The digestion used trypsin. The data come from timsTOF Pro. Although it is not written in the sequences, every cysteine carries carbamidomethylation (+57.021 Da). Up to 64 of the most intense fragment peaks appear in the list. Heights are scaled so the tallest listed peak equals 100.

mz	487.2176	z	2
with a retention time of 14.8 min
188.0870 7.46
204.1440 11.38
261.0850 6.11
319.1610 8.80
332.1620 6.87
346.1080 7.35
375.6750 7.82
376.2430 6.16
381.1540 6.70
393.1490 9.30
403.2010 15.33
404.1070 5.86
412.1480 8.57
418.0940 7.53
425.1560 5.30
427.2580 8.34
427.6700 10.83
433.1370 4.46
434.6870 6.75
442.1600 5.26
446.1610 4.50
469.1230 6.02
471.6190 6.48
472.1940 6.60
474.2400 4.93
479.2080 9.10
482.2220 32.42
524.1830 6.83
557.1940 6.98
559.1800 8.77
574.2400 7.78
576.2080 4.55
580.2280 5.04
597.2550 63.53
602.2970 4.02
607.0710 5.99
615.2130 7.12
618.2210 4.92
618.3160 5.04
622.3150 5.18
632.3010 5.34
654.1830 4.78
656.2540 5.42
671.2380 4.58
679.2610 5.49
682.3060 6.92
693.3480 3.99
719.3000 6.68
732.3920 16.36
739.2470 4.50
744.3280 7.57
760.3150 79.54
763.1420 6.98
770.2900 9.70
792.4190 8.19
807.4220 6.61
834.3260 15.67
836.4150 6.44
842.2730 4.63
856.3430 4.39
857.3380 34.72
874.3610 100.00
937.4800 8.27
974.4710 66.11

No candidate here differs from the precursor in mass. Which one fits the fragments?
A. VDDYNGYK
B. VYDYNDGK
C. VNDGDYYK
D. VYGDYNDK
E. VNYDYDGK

Candidate E. Ion types: b and y; matched: 1 for A, 3 for B, 2 for C, 1 for D and 6 for E.

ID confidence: 0.99
Fragment annotation: 874.3610 y7, 760.3150 y6, 597.2550 y5, 857.3380 y7-NH3, 482.2220 y4, 770.2900 b6, 319.1610 y3, 442.1600 internal YDY, 580.2280 y5-NH3, 856.3430 y7-H2O